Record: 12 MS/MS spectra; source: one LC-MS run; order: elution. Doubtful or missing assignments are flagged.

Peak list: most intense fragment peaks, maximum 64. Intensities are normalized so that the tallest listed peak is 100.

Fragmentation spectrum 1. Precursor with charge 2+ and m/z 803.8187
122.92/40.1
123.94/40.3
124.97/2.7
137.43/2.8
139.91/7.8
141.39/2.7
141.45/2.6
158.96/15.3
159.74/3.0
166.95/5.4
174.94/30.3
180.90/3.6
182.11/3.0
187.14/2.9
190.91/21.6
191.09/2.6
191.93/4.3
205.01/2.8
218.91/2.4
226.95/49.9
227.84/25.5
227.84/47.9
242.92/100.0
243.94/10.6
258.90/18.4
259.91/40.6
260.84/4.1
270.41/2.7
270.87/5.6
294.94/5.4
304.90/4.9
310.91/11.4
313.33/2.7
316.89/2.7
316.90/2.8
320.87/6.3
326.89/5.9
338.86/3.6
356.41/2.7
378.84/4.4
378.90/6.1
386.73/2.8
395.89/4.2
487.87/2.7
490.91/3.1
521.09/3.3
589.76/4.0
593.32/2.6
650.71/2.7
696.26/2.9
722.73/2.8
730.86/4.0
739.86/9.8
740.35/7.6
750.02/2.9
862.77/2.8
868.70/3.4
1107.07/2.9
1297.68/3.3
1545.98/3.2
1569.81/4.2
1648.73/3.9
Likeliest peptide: unassigned

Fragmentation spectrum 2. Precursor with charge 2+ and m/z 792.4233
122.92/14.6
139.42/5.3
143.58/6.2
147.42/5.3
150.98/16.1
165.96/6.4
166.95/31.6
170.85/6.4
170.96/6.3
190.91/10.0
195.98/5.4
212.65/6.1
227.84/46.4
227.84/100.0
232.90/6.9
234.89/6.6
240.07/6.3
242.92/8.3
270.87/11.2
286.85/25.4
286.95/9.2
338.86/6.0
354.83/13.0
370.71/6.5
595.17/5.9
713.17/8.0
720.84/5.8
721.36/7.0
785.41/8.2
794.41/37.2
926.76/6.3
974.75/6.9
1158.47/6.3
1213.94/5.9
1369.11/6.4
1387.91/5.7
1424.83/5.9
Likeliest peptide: none found

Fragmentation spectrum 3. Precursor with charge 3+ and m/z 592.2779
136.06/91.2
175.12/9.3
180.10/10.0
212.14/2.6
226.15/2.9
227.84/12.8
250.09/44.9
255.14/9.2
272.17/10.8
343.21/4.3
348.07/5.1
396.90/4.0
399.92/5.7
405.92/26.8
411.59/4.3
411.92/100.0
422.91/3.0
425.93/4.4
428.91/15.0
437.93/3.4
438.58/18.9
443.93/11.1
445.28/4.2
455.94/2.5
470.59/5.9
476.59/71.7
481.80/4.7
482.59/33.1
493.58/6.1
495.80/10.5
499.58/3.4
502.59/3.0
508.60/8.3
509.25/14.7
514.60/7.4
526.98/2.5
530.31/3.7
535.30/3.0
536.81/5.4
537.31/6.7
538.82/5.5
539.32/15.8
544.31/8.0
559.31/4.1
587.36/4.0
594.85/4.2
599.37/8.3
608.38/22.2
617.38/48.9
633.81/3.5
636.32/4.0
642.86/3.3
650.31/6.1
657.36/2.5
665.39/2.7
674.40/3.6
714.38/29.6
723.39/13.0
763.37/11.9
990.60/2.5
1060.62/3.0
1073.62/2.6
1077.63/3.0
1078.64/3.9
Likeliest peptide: no peptide assigned

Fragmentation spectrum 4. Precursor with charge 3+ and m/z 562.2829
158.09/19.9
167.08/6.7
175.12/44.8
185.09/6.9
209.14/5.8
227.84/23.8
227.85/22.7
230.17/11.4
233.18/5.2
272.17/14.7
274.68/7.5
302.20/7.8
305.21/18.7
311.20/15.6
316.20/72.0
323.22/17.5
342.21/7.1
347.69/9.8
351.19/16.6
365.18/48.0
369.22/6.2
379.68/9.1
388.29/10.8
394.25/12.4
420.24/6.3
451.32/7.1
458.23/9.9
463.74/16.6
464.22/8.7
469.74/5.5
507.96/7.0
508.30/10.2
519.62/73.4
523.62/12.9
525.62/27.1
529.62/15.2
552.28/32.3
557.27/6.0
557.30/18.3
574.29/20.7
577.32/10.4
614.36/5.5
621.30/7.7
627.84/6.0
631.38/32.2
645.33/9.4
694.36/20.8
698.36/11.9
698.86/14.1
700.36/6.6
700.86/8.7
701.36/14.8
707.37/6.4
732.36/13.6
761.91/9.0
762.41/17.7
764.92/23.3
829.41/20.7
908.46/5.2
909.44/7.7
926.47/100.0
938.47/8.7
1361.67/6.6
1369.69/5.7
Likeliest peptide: not identified

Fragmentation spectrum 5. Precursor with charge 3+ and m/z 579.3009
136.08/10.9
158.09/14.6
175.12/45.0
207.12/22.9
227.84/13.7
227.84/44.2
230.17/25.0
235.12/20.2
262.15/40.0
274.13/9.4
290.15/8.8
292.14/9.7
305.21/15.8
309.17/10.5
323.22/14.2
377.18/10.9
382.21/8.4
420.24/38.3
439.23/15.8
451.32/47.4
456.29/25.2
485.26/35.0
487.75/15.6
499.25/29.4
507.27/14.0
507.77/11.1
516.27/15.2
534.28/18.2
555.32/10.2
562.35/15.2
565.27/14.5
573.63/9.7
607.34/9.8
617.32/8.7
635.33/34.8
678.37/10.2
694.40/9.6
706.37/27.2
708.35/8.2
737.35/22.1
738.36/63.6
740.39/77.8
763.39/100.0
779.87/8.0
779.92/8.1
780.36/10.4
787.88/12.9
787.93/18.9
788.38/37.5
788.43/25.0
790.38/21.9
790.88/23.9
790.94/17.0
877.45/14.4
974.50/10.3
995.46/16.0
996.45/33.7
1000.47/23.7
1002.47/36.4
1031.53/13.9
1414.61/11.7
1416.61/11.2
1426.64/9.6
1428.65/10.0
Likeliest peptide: (+304.21)-DSGSHSVTQARMR
Posterior probability: 30%
Annotation: 158.09 = y1-NH3, 175.12 = y1, 305.21 = intact tag, 420.24 = b1, 487.75 = b7 2+, 507.27 = b2, 516.27 = y4-NH3, 534.28 = y9-H2O 2+, 573.63 = p-NH3 3+, 788.38 = b5, 974.50 = b7

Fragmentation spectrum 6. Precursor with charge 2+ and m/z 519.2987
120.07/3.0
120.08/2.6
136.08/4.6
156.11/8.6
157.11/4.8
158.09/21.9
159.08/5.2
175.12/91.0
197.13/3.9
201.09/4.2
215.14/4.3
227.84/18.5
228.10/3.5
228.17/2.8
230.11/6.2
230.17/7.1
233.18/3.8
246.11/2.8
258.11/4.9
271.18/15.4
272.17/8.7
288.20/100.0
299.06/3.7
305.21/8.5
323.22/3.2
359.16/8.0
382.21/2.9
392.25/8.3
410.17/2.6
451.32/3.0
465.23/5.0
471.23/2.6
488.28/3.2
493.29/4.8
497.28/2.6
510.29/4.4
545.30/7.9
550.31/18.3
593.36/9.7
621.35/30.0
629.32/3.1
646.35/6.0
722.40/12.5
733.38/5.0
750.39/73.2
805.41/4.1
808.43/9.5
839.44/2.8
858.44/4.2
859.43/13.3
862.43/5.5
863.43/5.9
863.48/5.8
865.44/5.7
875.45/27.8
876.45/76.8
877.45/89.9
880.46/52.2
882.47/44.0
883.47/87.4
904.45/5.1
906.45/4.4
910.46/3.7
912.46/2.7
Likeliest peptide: (+304.21)-SGTAELR
Posterior probability: 50%
Next best: (+304.21)-STGAELR (5%)
The peaks leave doubt about the order of one residue pair.
Annotation (top candidate): 157.11 = y1-H2O, 158.09 = y1-NH3, 175.12 = y1, 230.11 = internal GTA, 271.18 = y2-NH3, 288.20 = y2, 305.21 = intact tag, 359.16 = internal GTAE, 392.25 = b1, 488.28 = y4, 510.29 = p-H2O 2+, 550.31 = b3, 593.36 = a4, 621.35 = b4, 629.32 = y6-NH3, 646.35 = y6, 722.40 = a5, 750.39 = b5, 863.48 = b6

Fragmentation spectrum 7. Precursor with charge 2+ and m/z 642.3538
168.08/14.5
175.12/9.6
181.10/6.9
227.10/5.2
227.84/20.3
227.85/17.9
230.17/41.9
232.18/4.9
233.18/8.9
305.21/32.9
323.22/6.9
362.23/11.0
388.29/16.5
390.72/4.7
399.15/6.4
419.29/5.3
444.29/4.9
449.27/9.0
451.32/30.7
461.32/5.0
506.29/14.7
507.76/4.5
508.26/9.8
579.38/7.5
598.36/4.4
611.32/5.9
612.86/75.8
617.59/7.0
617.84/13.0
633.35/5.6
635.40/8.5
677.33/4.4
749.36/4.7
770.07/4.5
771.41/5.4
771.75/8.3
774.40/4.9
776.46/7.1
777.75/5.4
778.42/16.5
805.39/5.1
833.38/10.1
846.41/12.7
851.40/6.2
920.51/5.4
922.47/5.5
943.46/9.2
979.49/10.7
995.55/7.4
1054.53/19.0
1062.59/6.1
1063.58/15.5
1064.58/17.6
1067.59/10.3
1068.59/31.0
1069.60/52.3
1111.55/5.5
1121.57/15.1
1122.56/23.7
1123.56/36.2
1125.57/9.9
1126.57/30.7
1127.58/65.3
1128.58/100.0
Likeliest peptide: no confident match

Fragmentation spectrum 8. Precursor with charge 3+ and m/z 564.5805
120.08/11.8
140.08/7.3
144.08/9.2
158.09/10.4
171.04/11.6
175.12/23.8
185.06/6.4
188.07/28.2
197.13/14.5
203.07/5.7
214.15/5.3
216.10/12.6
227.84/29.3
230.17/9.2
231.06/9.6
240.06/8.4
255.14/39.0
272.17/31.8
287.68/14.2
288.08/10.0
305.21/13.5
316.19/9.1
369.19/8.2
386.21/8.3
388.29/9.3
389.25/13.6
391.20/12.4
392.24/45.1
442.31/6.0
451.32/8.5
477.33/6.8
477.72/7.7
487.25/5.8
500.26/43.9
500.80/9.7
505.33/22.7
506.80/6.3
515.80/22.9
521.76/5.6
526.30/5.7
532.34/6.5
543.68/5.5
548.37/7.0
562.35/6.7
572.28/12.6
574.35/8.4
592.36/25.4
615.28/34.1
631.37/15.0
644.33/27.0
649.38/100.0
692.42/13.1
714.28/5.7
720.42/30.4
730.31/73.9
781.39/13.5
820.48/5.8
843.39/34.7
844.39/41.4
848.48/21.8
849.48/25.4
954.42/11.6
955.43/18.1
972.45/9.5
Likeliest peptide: (+304.21)-SSLGARY(+79.97)T(+79.97)GC(+57.02)R
Posterior probability: 30%
Next best: (+304.21)-SLSGARY(+79.97)T(+79.97)GC(+57.02)R (5%)
The peaks leave doubt about the order of one residue pair.
Annotation (top candidate): 158.09 = y1-NH3, 175.12 = y1, 305.21 = intact tag, 392.24 = b1, 574.35 = b3-H2O, 592.36 = b3, 631.37 = b4-H2O, 649.38 = b4, 692.42 = a5, 720.42 = b5

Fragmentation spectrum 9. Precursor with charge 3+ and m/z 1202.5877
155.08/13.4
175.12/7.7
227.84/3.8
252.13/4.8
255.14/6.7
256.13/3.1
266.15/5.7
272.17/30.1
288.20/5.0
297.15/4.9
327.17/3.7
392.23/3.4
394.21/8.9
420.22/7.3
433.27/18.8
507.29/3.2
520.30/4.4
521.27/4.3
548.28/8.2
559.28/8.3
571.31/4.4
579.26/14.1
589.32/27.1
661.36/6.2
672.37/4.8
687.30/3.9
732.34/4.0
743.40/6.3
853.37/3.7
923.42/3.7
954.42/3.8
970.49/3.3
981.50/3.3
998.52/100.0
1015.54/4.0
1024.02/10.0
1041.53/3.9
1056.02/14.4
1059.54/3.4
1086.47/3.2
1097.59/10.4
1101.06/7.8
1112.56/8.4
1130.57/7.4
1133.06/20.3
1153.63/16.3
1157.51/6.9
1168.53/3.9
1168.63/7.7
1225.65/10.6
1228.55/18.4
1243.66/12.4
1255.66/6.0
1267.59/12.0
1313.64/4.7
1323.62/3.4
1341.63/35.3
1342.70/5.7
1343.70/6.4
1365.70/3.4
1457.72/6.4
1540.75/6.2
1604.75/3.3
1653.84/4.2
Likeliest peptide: (+304.21)-QSS(+79.97)PSTNAALPGPPAQLM(+15.99)DSSAVPGTALGTEPR
Posterior probability: 98%
Chemical formula: C143[13C]7H247N40[15N]2O56PS | Monoisotopic mass: 3604.7405 Da | Precursor mass error: +0.2 ppm | Residues whose order the peaks leave open: P4-N7, P11-G12, P13-L17, P24-T26, G29-E31
Annotation: 155.08 = internal PG, 175.12 = y1, 252.13 = internal PGP, 255.14 = y2-NH3, 256.13 = internal PGT, 266.15 = internal PPA, 272.17 = y2, 297.15 = internal PAQ, 327.17 = internal PGTA, 394.21 = internal PPAQ, 420.22 = internal PGPPA, 433.27 = b1, 507.29 = internal PPAQL, 520.30 = b2, 548.28 = internal PGPPAQ, 559.28 = y5, 589.32 = b3-H3PO4, 672.37 = y6, 687.30 = b3, 743.40 = y7, 853.37 = b5-H2O, 954.42 = b6-H2O, 981.50 = y10-NH3, 998.52 = y10, 1024.02 = y21-CH4SO 2+, 1056.02 = y21 2+, 1059.54 = b8-H3PO4, 1086.47 = b7, 1097.59 = y11, 1101.06 = y23-CH4SO 2+, 1130.57 = b9-H3PO4, 1133.06 = y23 2+, 1157.51 = b8, 1168.63 = y12, 1228.55 = b9, 1243.66 = b10-H3PO4, 1255.66 = y13, 1313.64 = a10, 1323.62 = b10-H2O, 1341.63 = b10, 1342.70 = y14, 1343.70 = y14 iso1, 1457.72 = y15, 1540.75 = y16-CH4SO, 1604.75 = y16, 1653.84 = y17-CH4SO

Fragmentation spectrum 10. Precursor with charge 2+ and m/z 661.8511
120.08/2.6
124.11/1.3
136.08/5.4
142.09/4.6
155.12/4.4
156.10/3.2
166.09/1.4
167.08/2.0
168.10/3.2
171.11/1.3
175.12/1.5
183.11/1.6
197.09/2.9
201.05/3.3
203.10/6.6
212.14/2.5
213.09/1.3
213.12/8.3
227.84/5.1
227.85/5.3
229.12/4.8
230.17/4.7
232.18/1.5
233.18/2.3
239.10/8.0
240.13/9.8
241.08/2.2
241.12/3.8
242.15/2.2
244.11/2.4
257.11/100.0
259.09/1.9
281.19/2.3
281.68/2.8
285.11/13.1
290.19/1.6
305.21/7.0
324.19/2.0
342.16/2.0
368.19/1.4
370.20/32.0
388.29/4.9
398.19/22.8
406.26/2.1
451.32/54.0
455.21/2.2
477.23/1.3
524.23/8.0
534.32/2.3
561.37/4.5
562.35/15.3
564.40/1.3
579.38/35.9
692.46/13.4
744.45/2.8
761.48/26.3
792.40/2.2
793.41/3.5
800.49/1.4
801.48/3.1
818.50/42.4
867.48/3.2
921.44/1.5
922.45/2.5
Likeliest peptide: unknown

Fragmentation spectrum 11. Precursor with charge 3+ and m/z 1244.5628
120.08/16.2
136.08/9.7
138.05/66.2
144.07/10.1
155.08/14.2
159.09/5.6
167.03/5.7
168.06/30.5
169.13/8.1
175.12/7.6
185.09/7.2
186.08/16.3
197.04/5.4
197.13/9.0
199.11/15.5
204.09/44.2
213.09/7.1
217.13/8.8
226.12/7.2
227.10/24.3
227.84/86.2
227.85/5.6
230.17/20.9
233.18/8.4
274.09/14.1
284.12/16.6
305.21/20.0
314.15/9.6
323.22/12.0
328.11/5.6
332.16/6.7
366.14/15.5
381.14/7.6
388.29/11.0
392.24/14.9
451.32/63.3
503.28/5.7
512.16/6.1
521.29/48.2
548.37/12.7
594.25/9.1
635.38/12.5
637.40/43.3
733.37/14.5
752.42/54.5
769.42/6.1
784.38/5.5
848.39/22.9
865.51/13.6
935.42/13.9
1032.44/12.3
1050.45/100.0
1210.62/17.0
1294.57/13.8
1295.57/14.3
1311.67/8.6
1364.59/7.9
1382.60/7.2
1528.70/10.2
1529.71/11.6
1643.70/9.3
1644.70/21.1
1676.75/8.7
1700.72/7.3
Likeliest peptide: unassigned

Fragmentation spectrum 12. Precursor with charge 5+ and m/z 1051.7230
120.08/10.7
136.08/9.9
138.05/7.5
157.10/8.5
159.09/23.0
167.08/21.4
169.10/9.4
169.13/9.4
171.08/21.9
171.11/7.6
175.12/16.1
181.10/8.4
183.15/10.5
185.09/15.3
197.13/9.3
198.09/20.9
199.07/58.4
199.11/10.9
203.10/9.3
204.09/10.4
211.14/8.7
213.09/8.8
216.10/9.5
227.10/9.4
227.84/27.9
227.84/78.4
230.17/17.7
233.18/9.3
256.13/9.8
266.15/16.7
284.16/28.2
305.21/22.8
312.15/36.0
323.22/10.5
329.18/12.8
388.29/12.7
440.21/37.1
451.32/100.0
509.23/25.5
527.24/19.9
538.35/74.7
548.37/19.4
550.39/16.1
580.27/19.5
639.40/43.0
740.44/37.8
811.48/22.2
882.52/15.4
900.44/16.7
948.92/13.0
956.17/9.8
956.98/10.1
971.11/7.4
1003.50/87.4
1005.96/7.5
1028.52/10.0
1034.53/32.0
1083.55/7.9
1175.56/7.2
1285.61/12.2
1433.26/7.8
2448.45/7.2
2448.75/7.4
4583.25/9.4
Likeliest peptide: not identified

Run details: Material from Homo sapiens was analysed. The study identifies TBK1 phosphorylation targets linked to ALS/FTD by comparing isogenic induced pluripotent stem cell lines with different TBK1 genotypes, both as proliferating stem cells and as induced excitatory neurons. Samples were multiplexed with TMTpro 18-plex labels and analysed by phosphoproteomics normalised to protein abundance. Experimental condition: method: TMTpro 18-plex, Orbitrap HCD MS2. The protein sample was treated with trypsin for digestion. Fragmented by HCD.